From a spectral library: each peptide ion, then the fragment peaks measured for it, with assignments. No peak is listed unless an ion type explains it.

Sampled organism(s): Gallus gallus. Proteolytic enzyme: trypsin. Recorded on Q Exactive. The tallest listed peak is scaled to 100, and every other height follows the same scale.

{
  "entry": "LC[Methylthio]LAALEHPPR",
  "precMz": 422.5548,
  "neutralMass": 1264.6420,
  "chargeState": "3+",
  "Mz": [110.072, 235.096, 256.165, 263.089, 272.171, 334.125, 352.197, 369.222, 374.708, 385.207, 445.745, 506.284, 635.327, 748.409, 819.451, 890.481],
  "abundance": [79, 92, 24, 34, 11, 14, 23, 100, 15, 4, 25, 55, 33, 27, 37, 32],
  "ion": ["imm. H", "a2", "internal LAA", "b2", "y2", "internal C[Methylthio]LA", "y3-NH3", "y3", "y6(2+)", "internal AALE", "y8(2+)", "y4", "y5", "y6", "y7", "y8"]
}
Match probability: 0.99